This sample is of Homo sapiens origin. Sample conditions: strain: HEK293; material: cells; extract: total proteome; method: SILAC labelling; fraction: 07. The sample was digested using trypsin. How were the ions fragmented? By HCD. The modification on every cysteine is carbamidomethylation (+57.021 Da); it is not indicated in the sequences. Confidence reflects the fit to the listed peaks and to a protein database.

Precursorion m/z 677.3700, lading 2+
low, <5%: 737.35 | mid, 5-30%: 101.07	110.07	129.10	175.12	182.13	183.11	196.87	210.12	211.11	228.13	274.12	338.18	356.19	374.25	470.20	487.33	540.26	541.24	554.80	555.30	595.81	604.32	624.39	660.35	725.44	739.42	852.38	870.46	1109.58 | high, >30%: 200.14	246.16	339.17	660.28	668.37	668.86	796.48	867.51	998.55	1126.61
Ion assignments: {"a1": 101.07, "H immonium": 110.07, "y1-H2O": 129.10, "a2": 200.14, "b2-H2O": 210.12, "b2-NH3": 211.11, "b2": 228.13, "internal MAA": 274.12, "b3-H2O": 338.18, "b3-NH3": 339.17, "b3": 356.19, "y3": 374.25, "b4-NH3": 470.20, "y4": 487.33, "b5-H2O": 540.26, "b5-NH3": 541.24, "y10-H2O^2+": 554.80, "y10-NH3^2+": 555.30, "b11-NH3^2+": 595.81, "b11^2+": 604.32, "y5": 624.39, "precursor-H2O^2+": 668.37, "precursor-NH3^2+": 668.86, "y6": 725.44, "y7": 796.48, "y8": 867.51, "y9": 998.55, "y10-NH3": 1109.58, "y10": 1126.61}
First choice: QVQMAATHIARK (prob. 90%)
PTMs: none; Chemical formula: C57H100N20O16S; Error: -6.8 ppm; Matched intensity: 68%; Cleavages seen: 9 of 11; Precursor neutral mass: 1352.725 Da; Order not shown by the fragments: Q1-V2, A10-R11